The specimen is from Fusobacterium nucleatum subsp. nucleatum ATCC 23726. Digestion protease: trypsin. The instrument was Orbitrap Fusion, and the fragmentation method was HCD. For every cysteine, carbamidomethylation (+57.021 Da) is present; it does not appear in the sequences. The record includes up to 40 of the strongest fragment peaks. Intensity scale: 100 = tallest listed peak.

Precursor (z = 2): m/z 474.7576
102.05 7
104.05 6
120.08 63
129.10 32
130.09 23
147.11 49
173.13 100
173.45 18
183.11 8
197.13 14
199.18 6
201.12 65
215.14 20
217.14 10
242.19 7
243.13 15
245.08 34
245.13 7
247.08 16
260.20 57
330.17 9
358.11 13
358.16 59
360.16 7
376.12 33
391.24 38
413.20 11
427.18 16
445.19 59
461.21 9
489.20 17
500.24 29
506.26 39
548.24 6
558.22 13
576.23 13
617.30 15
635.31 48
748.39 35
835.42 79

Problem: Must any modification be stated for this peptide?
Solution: None to report.

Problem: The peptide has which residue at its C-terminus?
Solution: K, that is, lysine.

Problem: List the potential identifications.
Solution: ISIEDMLK
Certainty: 0.99

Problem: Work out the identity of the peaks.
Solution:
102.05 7 imm. E
104.05 6 imm. M
120.08 63 ?
129.10 32 y1-H2O
130.09 23 y1-NH3
147.11 49 y1
173.13 100 a2
173.45 18 ?
183.11 8 b2-H2O
197.13 14 ?
199.18 6 ?
201.12 65 b2
215.14 20 internal IE-CO
217.14 10 internal ML-CO
242.19 7 y2-H2O
243.13 15 internal IE
245.08 34 internal ED
245.13 7 internal ML
247.08 16 internal DM
260.20 57 y2
330.17 9 internal SIE
358.11 13 internal EDM-H2O
358.16 59 internal IED
360.16 7 internal DML
376.12 33 internal EDM
391.24 38 y3
413.20 11 ?
427.18 16 ?
445.19 59 internal SIED
461.21 9 ?
489.20 17 internal IEDM
500.24 29 ?
506.26 39 y4
548.24 6 ?
558.22 13 ?
576.23 13 ?
617.30 15 y5-H2O
635.31 48 y5
748.39 35 y6
835.42 79 y7

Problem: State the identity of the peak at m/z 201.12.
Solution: Assignment for m/z 201.12: b2, i.e. the first 2 residues (IS), charge 1+.